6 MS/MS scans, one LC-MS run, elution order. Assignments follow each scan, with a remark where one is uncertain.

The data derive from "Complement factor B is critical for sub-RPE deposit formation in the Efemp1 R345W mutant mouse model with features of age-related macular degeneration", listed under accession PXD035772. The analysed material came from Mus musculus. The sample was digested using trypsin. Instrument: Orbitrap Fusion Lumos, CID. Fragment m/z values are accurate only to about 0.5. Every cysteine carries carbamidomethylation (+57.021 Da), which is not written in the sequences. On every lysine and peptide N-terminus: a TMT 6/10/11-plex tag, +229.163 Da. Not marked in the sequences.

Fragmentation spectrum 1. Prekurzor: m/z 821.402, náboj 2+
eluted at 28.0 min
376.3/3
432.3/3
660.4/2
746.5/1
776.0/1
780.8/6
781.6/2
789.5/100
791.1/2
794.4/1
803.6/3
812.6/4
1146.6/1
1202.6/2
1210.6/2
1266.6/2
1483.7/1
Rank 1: SDCNM[Oxidation]ENAVK
Est. probability: 75%
Fragment assignments:
y1	376.3
b2	432.3
y4	660.4
y5	789.5
p-18^2+	812.6
y8	1210.6
b9	1266.6

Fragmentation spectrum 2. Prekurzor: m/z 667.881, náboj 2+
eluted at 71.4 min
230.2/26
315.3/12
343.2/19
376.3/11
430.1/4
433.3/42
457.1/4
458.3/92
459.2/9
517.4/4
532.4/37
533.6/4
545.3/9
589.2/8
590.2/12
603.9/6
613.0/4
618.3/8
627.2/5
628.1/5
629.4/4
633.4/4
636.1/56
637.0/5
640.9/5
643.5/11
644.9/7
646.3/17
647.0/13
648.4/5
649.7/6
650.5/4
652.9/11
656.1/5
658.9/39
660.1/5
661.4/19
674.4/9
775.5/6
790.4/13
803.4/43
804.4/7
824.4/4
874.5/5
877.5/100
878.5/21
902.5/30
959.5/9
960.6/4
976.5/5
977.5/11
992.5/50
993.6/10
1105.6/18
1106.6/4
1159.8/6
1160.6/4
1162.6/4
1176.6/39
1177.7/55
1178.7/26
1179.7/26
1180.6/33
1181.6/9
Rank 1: IDSEEVGK
Est. probability: 99%
Cleavages seen: 7 of 7
Fragment assignments:
a1	315.3
b1	343.2
y1	376.3
y2	433.3
b2	458.3
b2 M+1	459.2
a3	517.4
y3	532.4
y3 M+1	533.6
b3	545.3
p-18^2+	658.9
y4	661.4
b4	674.4
a5	775.5
y5	790.4
b5	803.4
b5 M+1	804.4
a6	874.5
y6	877.5
y6 M+1	878.5
b6	902.5
b7	959.5
b7 M+1	960.6
y7	992.5
y7 M+1	993.6

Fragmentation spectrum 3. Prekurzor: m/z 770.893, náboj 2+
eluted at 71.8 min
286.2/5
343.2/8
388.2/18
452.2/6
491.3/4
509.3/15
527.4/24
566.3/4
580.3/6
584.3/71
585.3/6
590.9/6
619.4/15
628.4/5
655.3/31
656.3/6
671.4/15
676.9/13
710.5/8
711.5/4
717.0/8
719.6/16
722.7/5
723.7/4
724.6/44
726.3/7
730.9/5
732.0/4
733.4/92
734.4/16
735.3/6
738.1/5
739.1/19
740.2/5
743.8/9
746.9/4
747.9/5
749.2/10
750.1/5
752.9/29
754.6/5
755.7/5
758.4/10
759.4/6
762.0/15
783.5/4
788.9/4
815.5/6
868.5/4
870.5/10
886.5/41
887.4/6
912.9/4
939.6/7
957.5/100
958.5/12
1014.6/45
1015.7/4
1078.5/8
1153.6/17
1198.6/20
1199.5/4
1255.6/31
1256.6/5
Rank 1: GTPGESGAAGPSGPIG
Est. probability: 99%
Cleavages seen: 9 of 15
Fragment assignments:
y3	286.2
y4	343.2
b2	388.2
y6-18	509.3
y6	527.4
y7-18	566.3
y7	584.3
y7 M+1	585.3
y8	655.3
y8 M+1	656.3
b5	671.4
b6	758.4
b6 M+1	759.4
p-18^2+	762.0
y10	783.5
b7	815.5
b8-18	868.5
y11	870.5
b8	886.5
b8 M+1	887.4
b9-18	939.6
b9	957.5
b9 M+1	958.5
b10	1014.6
b10 M+1	1015.7
y14	1153.6
b12	1198.6
b12 M+1	1199.5
b13	1255.6
b13 M+1	1256.6

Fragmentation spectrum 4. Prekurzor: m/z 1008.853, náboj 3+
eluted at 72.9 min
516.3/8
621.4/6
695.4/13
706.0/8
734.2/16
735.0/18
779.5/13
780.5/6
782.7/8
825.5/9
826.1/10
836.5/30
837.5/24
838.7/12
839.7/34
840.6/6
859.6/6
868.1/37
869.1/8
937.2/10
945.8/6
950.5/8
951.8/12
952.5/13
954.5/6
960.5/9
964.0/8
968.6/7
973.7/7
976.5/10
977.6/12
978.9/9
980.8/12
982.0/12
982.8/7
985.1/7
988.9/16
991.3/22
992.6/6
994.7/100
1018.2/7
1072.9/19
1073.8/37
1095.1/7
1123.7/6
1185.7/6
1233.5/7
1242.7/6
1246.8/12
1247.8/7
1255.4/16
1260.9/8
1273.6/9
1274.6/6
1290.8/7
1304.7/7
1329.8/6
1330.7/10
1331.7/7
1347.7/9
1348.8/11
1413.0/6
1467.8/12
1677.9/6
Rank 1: N[Deamidated]GDRGETGPAGPAGPIGPAGARGPAGPQGPR via the M+2 peak
Est. probability: 75%
Fragment assignments:
b13^2+	706.0
y8	779.5
y8 M+1	780.5
y9	836.5
b16^2+	839.7
b17^2+	868.1
b7	960.5
b20^2+	980.8
y10	992.6
y25-18^2+	1073.8
b10	1185.7
b11	1242.7
y30-18^2+	1330.7
b28^2+	1347.7
b14	1467.8
b16	1677.9

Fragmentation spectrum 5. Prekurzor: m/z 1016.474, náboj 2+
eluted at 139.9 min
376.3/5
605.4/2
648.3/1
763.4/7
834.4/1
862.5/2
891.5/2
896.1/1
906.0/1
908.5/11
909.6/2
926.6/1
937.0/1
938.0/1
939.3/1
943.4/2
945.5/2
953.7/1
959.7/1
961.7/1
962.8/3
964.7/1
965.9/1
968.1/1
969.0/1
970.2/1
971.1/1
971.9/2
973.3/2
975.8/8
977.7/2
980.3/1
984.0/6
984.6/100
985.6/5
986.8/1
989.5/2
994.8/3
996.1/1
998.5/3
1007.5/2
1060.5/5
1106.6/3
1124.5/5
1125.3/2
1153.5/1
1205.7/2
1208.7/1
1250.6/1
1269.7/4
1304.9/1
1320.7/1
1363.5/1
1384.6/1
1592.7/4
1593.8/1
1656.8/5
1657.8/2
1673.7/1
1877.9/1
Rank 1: ECEDVM[Oxidation]DW[Trp->Kynurenin]INDK
Est. probability: 85%
Cleavages seen: 5 of 11
Fragment assignments:
y1	376.3
y3	605.4
b4	763.4
b5	862.5
y5	908.5
y5 M+1	909.6
b7-18	1106.6
b7	1124.5
b7 M+1	1125.3
y8	1269.7

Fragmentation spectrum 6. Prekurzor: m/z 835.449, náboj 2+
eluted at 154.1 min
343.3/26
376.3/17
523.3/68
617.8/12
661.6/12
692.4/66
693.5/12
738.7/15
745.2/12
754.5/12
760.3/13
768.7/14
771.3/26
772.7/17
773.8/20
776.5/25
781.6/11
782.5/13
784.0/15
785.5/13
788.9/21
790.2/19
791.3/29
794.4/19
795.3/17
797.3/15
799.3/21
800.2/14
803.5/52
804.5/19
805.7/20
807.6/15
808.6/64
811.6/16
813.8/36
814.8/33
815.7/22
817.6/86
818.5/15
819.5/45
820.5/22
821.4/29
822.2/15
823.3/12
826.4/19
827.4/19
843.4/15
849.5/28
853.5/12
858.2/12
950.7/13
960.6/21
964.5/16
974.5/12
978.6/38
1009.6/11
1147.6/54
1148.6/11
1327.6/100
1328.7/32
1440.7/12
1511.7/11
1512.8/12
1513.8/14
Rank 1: LSFDQ[Deamidated]PNDFK
Est. probability: 85%
Cleavages seen: 5 of 9
Fragment assignments:
b1	343.3
y1	376.3
y2	523.3
b4	692.4
b4 M+1	693.5
b5-18	803.5
b5-18 M+1	804.5
b5	821.4
p-18^2+	826.4
y5	849.5
y6	978.6
b8	1147.6
b8 M+1	1148.6
y9	1327.6
y9 M+1	1328.7